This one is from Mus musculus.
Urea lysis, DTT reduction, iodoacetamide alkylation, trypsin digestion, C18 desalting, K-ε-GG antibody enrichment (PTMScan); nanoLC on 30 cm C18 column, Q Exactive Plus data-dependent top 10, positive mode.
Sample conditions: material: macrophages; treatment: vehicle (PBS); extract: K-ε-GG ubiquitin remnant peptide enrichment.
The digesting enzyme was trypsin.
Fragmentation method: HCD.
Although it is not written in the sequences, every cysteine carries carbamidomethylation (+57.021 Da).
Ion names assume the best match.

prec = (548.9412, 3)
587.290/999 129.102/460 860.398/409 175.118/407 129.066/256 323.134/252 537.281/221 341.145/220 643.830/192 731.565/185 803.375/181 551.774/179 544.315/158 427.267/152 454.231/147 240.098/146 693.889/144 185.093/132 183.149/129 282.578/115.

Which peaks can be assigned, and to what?
175.118: y1, 341.145: b3-H2O, 427.267: internal IAK[GG], 454.231: b4-H2O, 537.281: y4, 551.774: y8^2, 587.290: y9^2, 643.830: y10^2, 803.375: y6, 860.398: y7

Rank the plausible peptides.
  ETQIAK[GG]GHEQSFR (99%)

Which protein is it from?
H-2 class I histocompatibility antigen, Q7 alpha chain (H2-Q7, P14429), residues 84 to 96 (shared; other genes: 1).